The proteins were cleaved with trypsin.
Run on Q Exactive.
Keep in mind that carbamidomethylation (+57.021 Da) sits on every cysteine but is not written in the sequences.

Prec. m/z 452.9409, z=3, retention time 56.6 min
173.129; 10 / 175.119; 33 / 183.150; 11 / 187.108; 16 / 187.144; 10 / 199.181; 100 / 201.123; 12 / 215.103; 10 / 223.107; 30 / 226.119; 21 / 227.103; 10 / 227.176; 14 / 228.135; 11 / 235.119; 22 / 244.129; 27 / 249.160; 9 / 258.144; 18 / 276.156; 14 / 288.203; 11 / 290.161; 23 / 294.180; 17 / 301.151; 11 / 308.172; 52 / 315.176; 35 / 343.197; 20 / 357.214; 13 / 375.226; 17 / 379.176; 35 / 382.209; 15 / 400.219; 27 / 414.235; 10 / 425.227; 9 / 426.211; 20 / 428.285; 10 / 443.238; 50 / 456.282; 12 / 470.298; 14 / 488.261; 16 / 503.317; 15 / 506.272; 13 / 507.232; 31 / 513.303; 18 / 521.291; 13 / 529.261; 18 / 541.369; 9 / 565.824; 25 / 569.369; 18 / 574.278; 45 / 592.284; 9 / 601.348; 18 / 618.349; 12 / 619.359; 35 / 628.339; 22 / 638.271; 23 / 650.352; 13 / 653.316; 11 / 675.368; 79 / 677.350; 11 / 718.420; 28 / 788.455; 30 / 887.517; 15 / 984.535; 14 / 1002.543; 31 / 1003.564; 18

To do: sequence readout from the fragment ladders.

The precursor sits at m/z 452.9409 with charge 3+, so the neutral mass is 1355.801 Da.

The y ladder begins at 19.018 (water plus a proton) and is read from the C-terminus:
y2 276.156: +257.138 = tentatively E + K, or R + T, order unknown
y3 375.226: +99.070 = V
y4 503.317: +128.091 = K
y5 618.349: +115.032 = D
y6 675.368: +57.019 = G
y7 788.455: +113.087 = L/I
y8 887.517: +99.062 = V
y9 1002.543: +115.026 = D
Last y -> MH+ (whole peptide): 354.27 = a gap that this step does not resolve

b ions, from the N-terminus, starting at a proton (1.007):
b2 227.176: +226.169 = maybe L/I + L/I
b4 470.298: +243.122 = tentatively D + K, or R + S, order unknown
b5 569.369: +99.071 = V

The complement of y 1002.543 lies 128.10 from b 227.176: K

The steps fix (226.169 Da)KDVLGDKV(257.138 Da), where a mass stands for residues that they leave open. Each L may be isoleucine.

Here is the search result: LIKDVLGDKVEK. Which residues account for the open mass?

LI weighs 226.168, for the gap of 226.169.
EK weighs 257.138, for the gap of 257.138.
The peptide's calculated mass is 1355.802 Da.

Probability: 0.99
Matched peaks:
ion	m/z
a2	199.181
y6	675.368
y9	1002.543
y7	788.455
internal GDKV	400.219
y10(2+)	565.824
internal KDV	343.197
y2-H2O	258.144
b5	569.369
y3	375.226
y4	503.317
y8	887.517
y2	276.156
b4	470.298
b2	227.176
y9-H2O	984.535
y3-H2O	357.214
y5	618.349
internal IKDV	456.282
internal GDK	301.151
internal LGDK	414.235
a5	541.369